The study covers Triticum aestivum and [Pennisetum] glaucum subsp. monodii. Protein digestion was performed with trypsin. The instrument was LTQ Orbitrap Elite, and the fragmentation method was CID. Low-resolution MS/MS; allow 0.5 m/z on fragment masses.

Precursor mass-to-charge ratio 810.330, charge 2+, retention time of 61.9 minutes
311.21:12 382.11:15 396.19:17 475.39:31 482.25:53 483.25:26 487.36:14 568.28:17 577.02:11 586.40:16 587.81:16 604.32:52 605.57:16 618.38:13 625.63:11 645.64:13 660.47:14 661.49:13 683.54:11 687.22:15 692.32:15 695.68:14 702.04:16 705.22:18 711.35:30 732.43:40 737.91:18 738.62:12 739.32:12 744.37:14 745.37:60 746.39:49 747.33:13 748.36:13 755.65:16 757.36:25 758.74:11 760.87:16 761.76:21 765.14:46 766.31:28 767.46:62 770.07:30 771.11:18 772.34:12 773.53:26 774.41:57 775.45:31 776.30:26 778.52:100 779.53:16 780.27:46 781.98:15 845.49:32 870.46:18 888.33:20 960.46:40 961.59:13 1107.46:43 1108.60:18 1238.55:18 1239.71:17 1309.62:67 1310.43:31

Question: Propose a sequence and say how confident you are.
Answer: YM(+15.99)AMM(+15.99)DLQEGNER
Certainty: very strong
Other contenders: none found

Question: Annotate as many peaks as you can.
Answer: 475.39 -> y4, 604.32 -> y5, 732.43 -> y6, 845.49 -> y7, 960.46 -> y8, 1107.46 -> y9, 1238.55 -> y10, 1309.62 -> y11, 311.21 -> b2, 382.11 -> b3, 888.33 -> b7, 757.36 -> b6-H2O, 870.46 -> b7-H2O, 961.59 -> y8 isotope, 1108.60 -> y9 isotope, 1239.71 -> y10 isotope, 1310.43 -> y11 isotope

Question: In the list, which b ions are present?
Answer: b2, b3 and b7.

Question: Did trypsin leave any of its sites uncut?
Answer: The peptide contains none.

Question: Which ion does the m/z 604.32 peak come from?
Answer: m/z 604.32 represents y5, namely the last 5 residues (EGNER), charge 1+.

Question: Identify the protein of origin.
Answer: Malic enzyme (LOC123079139, A0A3B6GW23, Triticum aestivum), residues 179 to 191; the same sequence is also encoded elsewhere (other genes: 1).